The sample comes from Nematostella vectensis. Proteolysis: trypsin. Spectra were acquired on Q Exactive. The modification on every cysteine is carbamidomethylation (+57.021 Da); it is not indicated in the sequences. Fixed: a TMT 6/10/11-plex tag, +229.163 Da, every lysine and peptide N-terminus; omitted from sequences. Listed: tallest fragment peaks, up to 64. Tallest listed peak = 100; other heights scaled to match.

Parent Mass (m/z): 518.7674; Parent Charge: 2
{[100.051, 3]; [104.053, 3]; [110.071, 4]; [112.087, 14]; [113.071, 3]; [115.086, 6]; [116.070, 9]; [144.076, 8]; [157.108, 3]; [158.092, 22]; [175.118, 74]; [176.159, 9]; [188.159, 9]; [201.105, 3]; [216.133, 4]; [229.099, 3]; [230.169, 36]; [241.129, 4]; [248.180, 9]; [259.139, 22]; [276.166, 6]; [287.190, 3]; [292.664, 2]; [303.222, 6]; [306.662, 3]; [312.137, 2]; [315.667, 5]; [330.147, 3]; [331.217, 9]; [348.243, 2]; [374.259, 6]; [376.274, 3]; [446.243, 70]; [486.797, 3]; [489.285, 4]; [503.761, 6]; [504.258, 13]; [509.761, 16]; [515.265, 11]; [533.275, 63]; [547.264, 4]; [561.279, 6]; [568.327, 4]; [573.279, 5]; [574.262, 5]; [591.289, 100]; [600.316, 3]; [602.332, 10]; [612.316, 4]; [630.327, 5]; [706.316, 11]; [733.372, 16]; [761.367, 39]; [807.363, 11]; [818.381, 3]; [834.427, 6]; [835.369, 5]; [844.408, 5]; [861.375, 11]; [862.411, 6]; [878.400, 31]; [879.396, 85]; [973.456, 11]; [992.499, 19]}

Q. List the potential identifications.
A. TDSPMTR, confident, 99%

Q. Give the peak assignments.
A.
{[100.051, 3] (?); [104.053, 3] (immonium M); [110.071, 4] (?); [112.087, 14] (immonium R-NH3); [113.071, 3] (?); [115.086, 6] (?); [116.070, 9] (?); [144.076, 8] (?); [157.108, 3] (y1-H2O+); [158.092, 22] (y1-NH3+); [175.118, 74] (y1+); [176.159, 9] (?); [188.159, 9] (?); [201.105, 3] (internal-PM-CO); [216.133, 4] (?); [229.099, 3] (internal-PM); [230.169, 36] (tag ion); [241.129, 4] (?); [248.180, 9] (?); [259.139, 22] (y2-NH3+); [276.166, 6] (y2+); [287.190, 3] (?); [292.664, 2] (?); [303.222, 6] (a1+); [306.662, 3] (?); [312.137, 2] (internal-PMT-H2O); [315.667, 5] (?); [330.147, 3] (internal-PMT); [331.217, 9] (b1+); [348.243, 2] (?); [374.259, 6] (?); [376.274, 3] (?); [446.243, 70] (b2+); [486.797, 3] (?); [489.285, 4] (?); [503.761, 6] (?); [504.258, 13] (y4+); [509.761, 16] (precursor-H2O++); [515.265, 11] (b3-H2O+); [533.275, 63] (b3+); [547.264, 4] (?); [561.279, 6] (?); [568.327, 4] (?); [573.279, 5] (y5-H2O+); [574.262, 5] (y5-NH3+); [591.289, 100] (y5+); [600.316, 3] (?); [602.332, 10] (a4+); [612.316, 4] (b4-H2O+); [630.327, 5] (b4+); [706.316, 11] (y6+); [733.372, 16] (a5+); [761.367, 39] (b5+); [807.363, 11] (?); [818.381, 3] (?); [834.427, 6] (?); [835.369, 5] (?); [844.408, 5] (b6-H2O+); [861.375, 11] (?); [862.411, 6] (b6+); [878.400, 31] (?); [879.396, 85] (?); [973.456, 11] (?); [992.499, 19] (?)}

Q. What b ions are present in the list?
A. b1, b2, b3, b4, b5 and b6.

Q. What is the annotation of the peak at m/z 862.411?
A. Peak at m/z 862.411, assigned b6+: the first 6 residues (TDSPMT), charge 1+.